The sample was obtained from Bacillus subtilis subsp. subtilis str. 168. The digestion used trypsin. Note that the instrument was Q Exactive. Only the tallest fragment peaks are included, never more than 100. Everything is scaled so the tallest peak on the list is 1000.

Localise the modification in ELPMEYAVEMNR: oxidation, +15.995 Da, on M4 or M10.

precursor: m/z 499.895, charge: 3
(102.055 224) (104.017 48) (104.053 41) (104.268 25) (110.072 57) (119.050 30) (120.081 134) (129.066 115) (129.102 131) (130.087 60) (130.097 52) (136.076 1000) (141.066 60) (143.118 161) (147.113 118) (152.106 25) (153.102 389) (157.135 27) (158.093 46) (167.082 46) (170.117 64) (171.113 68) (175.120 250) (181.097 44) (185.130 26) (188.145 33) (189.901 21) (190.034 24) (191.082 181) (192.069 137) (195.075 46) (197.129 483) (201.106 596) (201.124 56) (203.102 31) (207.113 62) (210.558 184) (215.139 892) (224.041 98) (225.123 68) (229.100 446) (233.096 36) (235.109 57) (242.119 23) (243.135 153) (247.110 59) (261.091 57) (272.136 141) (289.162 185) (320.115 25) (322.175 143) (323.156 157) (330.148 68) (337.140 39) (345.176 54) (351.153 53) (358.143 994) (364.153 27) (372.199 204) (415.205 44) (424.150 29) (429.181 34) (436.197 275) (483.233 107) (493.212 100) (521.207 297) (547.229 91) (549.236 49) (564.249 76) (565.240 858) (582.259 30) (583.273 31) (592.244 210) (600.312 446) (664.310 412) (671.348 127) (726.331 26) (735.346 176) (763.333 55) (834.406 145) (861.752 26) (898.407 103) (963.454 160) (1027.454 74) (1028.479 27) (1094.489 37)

The modification is assigned to M10: ELPMEYAVEM(ox)NR. ion(s): y_3+ at 436.197, y_4+ at 565.240 and y_5+ at 664.310 | fits: M10 | does not fit: M4.

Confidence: secure, 99%
Fragment matches:
y_1+ 175.12
y_2+ 289.16
y_3+ 436.20
y_4+ 565.24
y_5+ 664.31
y_6+ 735.35
y_7+ 898.41
y_8+ 1027.45
b_2+ 243.14
b_6+ 763.33
y_1-NH3+ 158.09
y_2-NH3+ 272.14
y_3-CH4SO+ 372.20
y_4-H2O+ 547.23
y_5-CH4SO+ 600.31
y_6-CH4SO+ 671.35
y_7-CH4SO+ 834.41
y_8-CH4SO+ 963.45
y_9-CH4SO+ 1094.49
b_2-H2O+ 225.12
b_3-H2O+ 322.18
b_5-H2O+ 582.26
a_1+ 102.06
a_2+ 215.14
internal-PME 358.14
internal-EYA 364.15
internal-PMEY 521.21
internal-PMEYA 592.24
Imm-M 104.05
Imm-Y 136.08